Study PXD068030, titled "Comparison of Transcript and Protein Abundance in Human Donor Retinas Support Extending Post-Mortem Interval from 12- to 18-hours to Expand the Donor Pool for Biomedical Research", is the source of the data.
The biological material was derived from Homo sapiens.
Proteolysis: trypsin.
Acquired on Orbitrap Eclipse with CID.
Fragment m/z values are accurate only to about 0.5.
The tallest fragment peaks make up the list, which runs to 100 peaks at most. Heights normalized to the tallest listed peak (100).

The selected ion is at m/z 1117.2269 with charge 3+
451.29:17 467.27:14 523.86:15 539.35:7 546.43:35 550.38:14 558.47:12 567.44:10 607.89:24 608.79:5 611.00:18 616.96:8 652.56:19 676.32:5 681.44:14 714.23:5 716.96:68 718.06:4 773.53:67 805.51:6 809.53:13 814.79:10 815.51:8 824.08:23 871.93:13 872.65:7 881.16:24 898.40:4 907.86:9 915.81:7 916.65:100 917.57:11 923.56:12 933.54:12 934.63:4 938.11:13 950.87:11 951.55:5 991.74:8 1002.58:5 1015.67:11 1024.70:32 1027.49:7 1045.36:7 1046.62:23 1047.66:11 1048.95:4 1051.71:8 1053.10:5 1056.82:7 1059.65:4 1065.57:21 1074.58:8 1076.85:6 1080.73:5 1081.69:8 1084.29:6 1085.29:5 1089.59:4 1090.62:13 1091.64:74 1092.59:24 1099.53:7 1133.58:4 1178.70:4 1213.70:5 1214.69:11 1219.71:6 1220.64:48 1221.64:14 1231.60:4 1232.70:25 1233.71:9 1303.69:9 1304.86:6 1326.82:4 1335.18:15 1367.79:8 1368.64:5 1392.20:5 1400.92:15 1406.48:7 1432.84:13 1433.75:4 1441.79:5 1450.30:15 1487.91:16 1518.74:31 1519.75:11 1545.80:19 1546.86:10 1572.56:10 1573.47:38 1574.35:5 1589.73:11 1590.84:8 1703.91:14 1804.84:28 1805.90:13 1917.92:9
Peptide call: [TMTpro]-AYHEQLSVAEITNAC[Trioxidation]FEPANQMVK[TMTpro]
Probability: 0.90
Not ruled out: nothing close
Elemental formula: C133[13C]14H231N33[15N]4O47S2; Matched intensity: 75%; Backbone bonds with an ion: 23 of 23; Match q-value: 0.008; Observed mass: 3348.659 Da
Assigned peaks:
m/z 451.29: y1
m/z 467.27: b5++
m/z 523.86: b6++
m/z 539.35: b2
m/z 546.43: y7++
m/z 550.38: y2
m/z 567.44: b7++
m/z 611.00: y8++
m/z 616.96: b8++
m/z 652.56: b9++
m/z 676.32: b3
m/z 681.44: y3
m/z 716.96: b10++
m/z 773.53: b11++
m/z 805.51: b4
m/z 809.53: y4
m/z 824.08: b12++
m/z 871.93: b13-H2O++
m/z 881.16: b13++
m/z 916.65: b14++
m/z 923.56: y5
m/z 933.54: b5
m/z 934.63: b5 13C
m/z 938.11: y22+++
m/z 1046.62: b6
m/z 1047.66: b6 13C
m/z 1059.65: y16++
m/z 1065.57: b16++
m/z 1074.58: y7-NH3
m/z 1091.64: y7
m/z 1092.59: y7 13C
m/z 1133.58: b7
m/z 1178.70: b18++
m/z 1214.69: b8-H2O
m/z 1220.64: y8
m/z 1221.64: y8 13C
m/z 1232.70: b8
m/z 1233.71: b8 13C
m/z 1303.69: b9
m/z 1304.86: b9 13C
m/z 1335.18: b21++
m/z 1367.79: y9
m/z 1368.64: y9 13C
m/z 1400.92: b22++
m/z 1406.48: y22++
m/z 1432.84: b10
m/z 1433.75: b10 13C
m/z 1450.30: b23++
m/z 1487.91: y23++
m/z 1518.74: y10
m/z 1519.75: y10 13C
m/z 1545.80: b11
m/z 1546.86: b11 13C
m/z 1589.73: y11
m/z 1590.84: y11 13C
m/z 1703.91: y12
m/z 1804.84: y13
m/z 1805.90: y13 13C
m/z 1917.92: y14